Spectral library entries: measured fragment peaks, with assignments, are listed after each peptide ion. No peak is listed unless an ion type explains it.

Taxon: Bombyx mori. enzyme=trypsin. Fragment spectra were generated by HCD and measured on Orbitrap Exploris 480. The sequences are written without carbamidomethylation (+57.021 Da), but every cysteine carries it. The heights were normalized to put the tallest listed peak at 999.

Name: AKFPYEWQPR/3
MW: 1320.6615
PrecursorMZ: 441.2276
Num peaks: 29
158.092 112 y1-NH3
159.092 999 W immonium
175.119 644 y1
200.141 235 b2
217.133 108 internal FP-CO
233.129 206 internal PY-CO
245.129 123 internal FP
255.145 316 y2-NH3
261.124 164 internal PY
272.172 943 y2
285.146 66 y4-NH3++
304.167 94 b5++
315.145 76 internal WQ
329.200 176 b3-H2O
347.210 224 b3
383.205 312 y3-NH3
390.167 203 internal PYE
400.231 469 y3
408.194 67 internal FPY
444.260 187 b4
537.239 77 internal FPYE
569.287 65 y4-NH3
586.311 933 y4
607.321 100 b5
697.340 252 y5-H2O
715.352 380 y5
736.365 74 b6
878.424 125 y6
975.463 67 y7
Estimated confidence: confident, 99%

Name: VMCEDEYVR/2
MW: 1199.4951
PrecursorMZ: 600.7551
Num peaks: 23
133.043 223 C(cam) immonium
136.076 177 Y immonium
175.119 247 y1
203.122 686 a2
231.118 110 b2
262.086 65 internal CE-CO
274.187 50 y2
290.081 67 internal CE
292.079 63 internal MC
405.108 41 internal CED
437.252 116 y3
476.697 38 y7-H2O++
485.701 77 y7++
534.150 35 internal CEDE
548.282 24 y4-H2O
566.293 227 y4
681.321 309 y5
792.355 54 y6-H2O
810.365 399 y6
952.378 27 y7-H2O
953.374 62 y7-NH3
970.396 999 y7
1101.436 200 y8
Estimated confidence: confident, 99%